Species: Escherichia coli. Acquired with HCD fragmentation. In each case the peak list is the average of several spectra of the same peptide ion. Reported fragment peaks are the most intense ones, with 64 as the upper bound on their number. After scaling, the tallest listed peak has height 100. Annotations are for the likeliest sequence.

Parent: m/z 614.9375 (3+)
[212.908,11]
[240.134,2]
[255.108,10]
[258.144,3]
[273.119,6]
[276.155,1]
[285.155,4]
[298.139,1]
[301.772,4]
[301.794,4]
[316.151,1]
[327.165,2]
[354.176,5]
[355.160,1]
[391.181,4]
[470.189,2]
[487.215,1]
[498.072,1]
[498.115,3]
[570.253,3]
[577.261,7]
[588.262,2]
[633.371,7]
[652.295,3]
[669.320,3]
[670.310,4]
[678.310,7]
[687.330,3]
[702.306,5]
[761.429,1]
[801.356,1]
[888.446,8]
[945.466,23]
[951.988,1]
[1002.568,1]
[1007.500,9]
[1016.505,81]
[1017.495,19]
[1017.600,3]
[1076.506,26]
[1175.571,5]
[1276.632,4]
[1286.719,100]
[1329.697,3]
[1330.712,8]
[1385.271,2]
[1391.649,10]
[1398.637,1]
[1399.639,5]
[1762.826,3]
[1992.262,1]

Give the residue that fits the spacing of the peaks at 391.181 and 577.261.
The gap equals 186.080 and corresponds to tryptophan (W), which has a residue mass of 186.079.

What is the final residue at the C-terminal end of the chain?
Lysine (K)

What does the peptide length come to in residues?
It has 16 residues.

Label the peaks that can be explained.
y2 276.155, y3 391.181, y4 577.261, y5 678.310, y7 888.446, y8 945.466, y9 1076.506, y10 1175.571, b3 273.119, b5 487.215, y2-H2O 258.144, y12-H3PO4++ 687.330, b3-H2O 255.108, b4-H2O 354.176, b4-NH3 355.160, b5-NH3 470.189, b6-H3PO4 570.253, b7-H3PO4 669.320

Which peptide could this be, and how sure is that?
ANSVDT(+79.97)VMGPLTWDEK
Est. probability: 0.95

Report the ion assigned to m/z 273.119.
Ion b3 is the peak at m/z 273.119: the first 3 residues (ANS), charge 1+.

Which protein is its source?
Leu/Ile/Val-binding protein (livJ, P0AD96), residues 329 to 344.

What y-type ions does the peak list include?
y2, y3, y4, y5, y7, y8, y9 and y10.

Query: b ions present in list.
b3 and b5.